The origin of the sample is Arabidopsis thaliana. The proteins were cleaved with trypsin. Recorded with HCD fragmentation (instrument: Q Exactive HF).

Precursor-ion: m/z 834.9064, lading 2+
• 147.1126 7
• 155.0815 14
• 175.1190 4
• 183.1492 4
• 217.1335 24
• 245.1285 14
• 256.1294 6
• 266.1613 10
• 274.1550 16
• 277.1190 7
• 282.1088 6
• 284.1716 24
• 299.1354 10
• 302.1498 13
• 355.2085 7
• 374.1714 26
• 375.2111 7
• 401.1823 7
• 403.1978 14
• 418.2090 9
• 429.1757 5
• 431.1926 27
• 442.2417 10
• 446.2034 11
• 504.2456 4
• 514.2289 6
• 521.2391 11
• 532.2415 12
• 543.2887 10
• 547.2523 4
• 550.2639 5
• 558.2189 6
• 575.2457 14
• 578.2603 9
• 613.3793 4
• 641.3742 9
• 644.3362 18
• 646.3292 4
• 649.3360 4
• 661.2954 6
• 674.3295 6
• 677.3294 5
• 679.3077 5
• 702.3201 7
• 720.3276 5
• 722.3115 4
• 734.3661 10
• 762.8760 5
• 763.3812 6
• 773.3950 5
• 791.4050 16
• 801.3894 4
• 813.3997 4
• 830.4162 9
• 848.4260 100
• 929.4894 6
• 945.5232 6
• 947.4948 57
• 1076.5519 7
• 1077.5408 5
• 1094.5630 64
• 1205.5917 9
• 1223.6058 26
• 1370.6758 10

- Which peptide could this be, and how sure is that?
  [Carbamyl]-TGPFEFVGFTTSAHK [0.90]

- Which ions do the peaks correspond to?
  848.4260 y8+
1094.5630 y10+
947.4948 y9+
431.1926 int(GPFE)
1223.6058 y11+
374.1714 int(PFE)
217.1335 int(PF-CO)
284.1716 y2+
644.3362 y6+
791.4050 y7+
155.0815 int(GP)
575.2457 b5+
245.1285 int(PF)
302.1498 int(GPF)
521.2391 int(PFEF)
446.2034 b4+
734.3661 y13++
1370.6758 y12+
299.1354 b3+
266.1613 y2-H2O+
543.2887 y5+
442.2417 y4+
830.4162 y8-H2O+
418.2090 a4+
1205.5917 y11-H2O+
147.1126 y1+
277.1190 int(FE)
355.2085 y3+
1076.5519 y10-H2O+
929.4894 y9-H2O+
763.3812 y14++ 13C
762.8760 y14++
773.3950 y7-H2O+
1077.5408 y10-NH3+
677.3294 y12-NH3++
722.3115 b6+
547.2523 a5+

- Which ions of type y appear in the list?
  y1, y2, y3, y4, y5, y6, y7, y8, y9, y10, y11, y12, y13 and y14.

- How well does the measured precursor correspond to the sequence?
  theoretical_mz=834.9045; error=+2.3 ppm.

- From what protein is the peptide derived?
  Vicilin-like seed storage protein At2g28490 (At2g28490, Q9SK09), residues 433 to 447; number of other genes with the same peptide: 4.